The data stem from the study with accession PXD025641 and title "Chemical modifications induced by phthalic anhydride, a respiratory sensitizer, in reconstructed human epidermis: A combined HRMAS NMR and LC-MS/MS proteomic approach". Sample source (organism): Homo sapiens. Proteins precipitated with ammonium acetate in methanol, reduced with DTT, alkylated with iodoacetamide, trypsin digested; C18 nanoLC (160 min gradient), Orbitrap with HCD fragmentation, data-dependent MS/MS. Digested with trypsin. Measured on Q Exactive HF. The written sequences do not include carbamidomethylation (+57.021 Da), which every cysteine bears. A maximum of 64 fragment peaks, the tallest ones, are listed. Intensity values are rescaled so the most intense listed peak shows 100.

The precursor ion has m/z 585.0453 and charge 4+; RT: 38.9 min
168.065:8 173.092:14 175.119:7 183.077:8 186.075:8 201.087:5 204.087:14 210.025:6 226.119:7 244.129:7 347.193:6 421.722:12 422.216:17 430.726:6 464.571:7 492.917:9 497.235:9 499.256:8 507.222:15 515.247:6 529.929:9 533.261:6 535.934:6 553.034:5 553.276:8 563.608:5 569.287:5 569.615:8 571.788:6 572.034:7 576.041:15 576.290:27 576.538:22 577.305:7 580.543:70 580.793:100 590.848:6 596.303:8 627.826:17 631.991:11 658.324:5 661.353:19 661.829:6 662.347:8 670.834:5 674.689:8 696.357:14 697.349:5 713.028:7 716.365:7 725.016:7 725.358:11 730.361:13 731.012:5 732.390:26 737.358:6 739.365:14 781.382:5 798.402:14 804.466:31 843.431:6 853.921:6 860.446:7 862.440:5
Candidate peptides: {"EADKAVQGFHTGVHQAGKEAEK": "99%"}
Formula: C100H157N31O34
Calculated monoisotopic mass: 2336.1509 Da
Cleavages seen: 13 of 21
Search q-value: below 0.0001
Protein's organism: Homo sapiens
Residues the ladder does not order: E1-A2, V6-Q7, G8-F9, G12-V13, G17-E19, A20-K22
Peak assignments: 173.09 (a(2)); 183.08 (b(2)-H2O); 201.09 (b(2)); 244.13 (int. DK); 347.19 (y(3)); 421.72 (y(8)-H2O²⁺); 422.22 (y(8)-NH3²⁺); 430.73 (y(8)²⁺); 464.57 (y(13)³⁺); 497.24 (b(5)-H2O); 499.26 (y(9)²⁺); 515.25 (b(5)); 533.26 (b(10)-H2O²⁺); 535.93 (b(15)³⁺); 577.31 (y(11)²⁺); 580.54 (parent-H2O⁴⁺); 580.79 (parent-NH3⁴⁺); 596.30 (b(6)-H2O); 627.83 (y(12)²⁺); 631.99 (y(18)³⁺); 661.35 (y(6)); 661.83 (b(13)-H2O²⁺); 670.83 (b(13)²⁺); 674.69 (y(19)³⁺); 696.36 (y(13)²⁺); 713.03 (y(20)³⁺); 730.36 (b(14)-H2O²⁺); 732.39 (y(7)); 739.37 (b(14)²⁺); 781.38 (b(8)-H2O); 798.40 (y(15)²⁺); 843.43 (y(8)-NH3); 853.92 (y(16)-NH3²⁺); 860.45 (y(8))